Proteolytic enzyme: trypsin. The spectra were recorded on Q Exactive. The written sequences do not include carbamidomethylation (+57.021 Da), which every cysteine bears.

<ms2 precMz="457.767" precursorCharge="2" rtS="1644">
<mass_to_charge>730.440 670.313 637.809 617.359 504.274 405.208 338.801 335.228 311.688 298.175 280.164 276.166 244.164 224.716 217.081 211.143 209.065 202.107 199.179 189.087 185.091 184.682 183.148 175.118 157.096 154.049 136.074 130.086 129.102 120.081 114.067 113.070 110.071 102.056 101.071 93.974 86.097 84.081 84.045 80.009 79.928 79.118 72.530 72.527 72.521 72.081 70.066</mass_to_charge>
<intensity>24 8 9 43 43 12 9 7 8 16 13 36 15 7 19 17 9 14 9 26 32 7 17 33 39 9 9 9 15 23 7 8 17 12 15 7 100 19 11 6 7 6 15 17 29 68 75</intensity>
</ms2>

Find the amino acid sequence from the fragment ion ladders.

The precursor ion at m/z 457.767 carries charge 2+, so its neutral mass is 913.519 Da.

y-ion ladder, read starting at the C-terminus, from H2O plus a proton (19.018):
y1 175.118: +156.100 = R
y2 276.166: +101.048 = T
y3 405.208: +129.042 = E
y4 504.274: +99.066 = V
y5 617.359: +113.085 = L/I
y6 730.440: +113.081 = L/I
How far from the last y ion to MH+? 184.09 = perhaps P + S (order unknown)

b series, read from the N-terminus, beginning at a proton (1.007):
b2 185.091: +184.084 = perhaps P + S (order unknown)
b3 298.175: +113.084 = L/I

Sequence with mass gaps: <184.084>LLVETR. L is written for L/I.

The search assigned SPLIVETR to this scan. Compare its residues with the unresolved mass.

SP accounts for the 184.084 gap (calc. 184.085).
The whole peptide comes to 913.523 Da, against 913.519 measured.

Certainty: secure, 99%
Peaks accounted for:
| m/z | ion |
|---|---|
| 86.097 | Imm-L/I |
| 70.066 | Imm-P |
| 72.081 | Imm-V |
| 504.274 | y4 |
| 617.359 | y5 |
| 157.096 | a2 |
| 276.166 | y2 |
| 175.118 | y1 |
| 185.091 | b2 |
| 730.440 | y6 |
| 183.148 | int PL-CO |
| 211.143 | int PL |
| 298.175 | b3 |
| 280.164 | b3-H2O |
| 405.208 | y3 |
| 102.056 | Imm-E |
| 84.045 | Imm-E-H2O |